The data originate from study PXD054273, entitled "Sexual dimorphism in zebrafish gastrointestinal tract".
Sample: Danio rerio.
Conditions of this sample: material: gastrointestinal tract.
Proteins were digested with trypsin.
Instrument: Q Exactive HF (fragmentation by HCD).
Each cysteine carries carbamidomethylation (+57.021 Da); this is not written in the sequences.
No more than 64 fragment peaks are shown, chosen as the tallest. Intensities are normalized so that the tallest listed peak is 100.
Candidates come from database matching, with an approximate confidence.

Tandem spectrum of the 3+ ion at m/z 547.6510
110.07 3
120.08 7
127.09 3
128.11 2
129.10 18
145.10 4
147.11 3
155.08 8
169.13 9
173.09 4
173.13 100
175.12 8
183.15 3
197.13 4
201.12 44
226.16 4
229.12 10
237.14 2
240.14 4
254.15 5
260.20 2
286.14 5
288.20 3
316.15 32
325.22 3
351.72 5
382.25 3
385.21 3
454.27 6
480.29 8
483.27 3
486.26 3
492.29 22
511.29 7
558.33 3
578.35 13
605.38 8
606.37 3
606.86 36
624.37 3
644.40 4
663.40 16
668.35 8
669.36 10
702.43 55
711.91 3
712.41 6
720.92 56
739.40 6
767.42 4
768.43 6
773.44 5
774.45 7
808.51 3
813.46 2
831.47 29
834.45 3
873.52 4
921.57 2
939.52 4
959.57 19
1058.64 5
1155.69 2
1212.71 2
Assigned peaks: 173.13 a2, 720.92 y13++, 702.43 y6, 201.12 b2, 606.86 y11++, 316.15 b3, 831.47 y7, 492.29 y4, 959.57 y8, 663.40 y12++, 578.35 y10++, 229.12 int LD, 169.13 int PV-CO, 605.38 y5, 155.08 int GP, 175.12 y1, 480.29 y8++, 120.08 Imm-F, 454.27 int PVKE, 286.14 int DLG, 351.72 y6++, 1058.64 y9, 254.15 int GPV, 939.52 b9, 197.13 int PV, 382.25 int GPVK, 711.91 y13-H2O++, 325.22 int PVK, 288.20 y2, 127.09 int GP-CO, 486.26 b5, 813.46 y7-H2O, 1155.69 y10, 1212.71 y11
Best hit: SLDLGPVKEPLGFIR, 99%
Mods: none | Elemental formula: C76H125N19O21 | Monoisotopic mass: 1639.9297 Da | Precursor mass error: +0.9 ppm | Protein match: Synaptophysin-like 2a (sypl2a, F1Q7F9) | Measured neutral mass: 1639.931 Da | Cleavage: one end was not made by the enzyme